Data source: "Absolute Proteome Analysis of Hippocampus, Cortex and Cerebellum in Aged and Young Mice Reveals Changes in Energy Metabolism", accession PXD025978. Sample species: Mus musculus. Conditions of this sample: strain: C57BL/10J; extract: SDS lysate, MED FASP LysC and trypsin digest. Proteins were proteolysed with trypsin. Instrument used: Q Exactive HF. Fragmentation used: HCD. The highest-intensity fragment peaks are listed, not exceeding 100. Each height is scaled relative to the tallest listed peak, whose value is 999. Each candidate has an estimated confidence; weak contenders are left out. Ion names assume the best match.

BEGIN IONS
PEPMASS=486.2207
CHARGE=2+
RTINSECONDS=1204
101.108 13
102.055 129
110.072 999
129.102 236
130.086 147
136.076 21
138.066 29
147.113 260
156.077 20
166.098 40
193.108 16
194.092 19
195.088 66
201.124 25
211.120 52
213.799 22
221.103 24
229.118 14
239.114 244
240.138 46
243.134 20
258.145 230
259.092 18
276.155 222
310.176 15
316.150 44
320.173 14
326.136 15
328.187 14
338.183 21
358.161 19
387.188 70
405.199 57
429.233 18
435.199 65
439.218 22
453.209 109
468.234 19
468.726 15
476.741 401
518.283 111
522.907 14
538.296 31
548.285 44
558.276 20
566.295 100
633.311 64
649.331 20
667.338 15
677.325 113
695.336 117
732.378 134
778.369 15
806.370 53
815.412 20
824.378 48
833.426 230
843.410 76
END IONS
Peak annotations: 229.118 b2 +EV, 316.150 b3 +S, 429.233 b4 +L, 558.276 b5 +E, 695.336 b6 +H, 824.378 b7 +E, 259.092 y2-H2O, 677.325 b6-H2O, 806.370 b7-H2O, 102.055 a1, 201.124 a2, 667.338 a6, 110.072 imm. H
Sequence: EVSLEHEE (prob. 50%)
Precursor neutral mass: 970.427 Da